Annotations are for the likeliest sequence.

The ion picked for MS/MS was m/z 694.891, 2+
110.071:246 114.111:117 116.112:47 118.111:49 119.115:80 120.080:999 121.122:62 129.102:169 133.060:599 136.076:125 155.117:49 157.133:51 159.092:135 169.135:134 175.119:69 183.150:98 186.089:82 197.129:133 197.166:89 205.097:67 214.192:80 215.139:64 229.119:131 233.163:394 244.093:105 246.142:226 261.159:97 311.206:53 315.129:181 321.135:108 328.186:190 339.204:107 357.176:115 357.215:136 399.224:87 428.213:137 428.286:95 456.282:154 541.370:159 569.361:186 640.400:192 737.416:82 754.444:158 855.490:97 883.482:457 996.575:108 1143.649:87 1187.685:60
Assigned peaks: 133.06 y1 +N, 246.14 y2 +I, 357.22 b3 +KLD, 456.28 b4 +V, 569.36 b5 +L, 640.40 b6 +A, 754.44 b7 +N, 883.48 b8 +E, 996.58 b9 +L, 1143.65 b10 +F, 229.12 y2-NH3, 339.20 b3-H2O, 737.42 b7-NH3, 214.19 a2, 428.29 a4, 541.37 a5, 855.49 a8, 233.16 LF-CO internal, 244.09 NE internal, 261.16 LF internal, 315.13 ANE internal, 328.19 LDV internal, 357.18 NEL internal, 399.22 DVLA internal, 428.21 LANE internal, 120.08 Imm-F
Rank 1: KLDVLANELFIN - 0.99
Mods: none
Formula: C64H105N15O19
Share of listed intensity explained: 72%
Backbone bonds with an ion: 9 of 11
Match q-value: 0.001
Protein: Fructose-1,6-bisphosphatase (CSKR_102723, A0A8T1LTZ9)
Location: 81-92
Species: Clonorchis sinensis
Precursor neutral mass: 1387.767 Da
Peptide ends: one end was not made by the enzyme
Residues whose order the peaks leave open: K1-D3

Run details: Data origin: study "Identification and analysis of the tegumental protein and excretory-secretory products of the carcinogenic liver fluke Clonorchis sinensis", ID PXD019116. The study covers Rattus norvegicus and Clonorchis sinensis. Experimental condition: time: adult stage. Peptides were produced with trypsin as the protease. Spectra from LTQ Orbitrap Elite.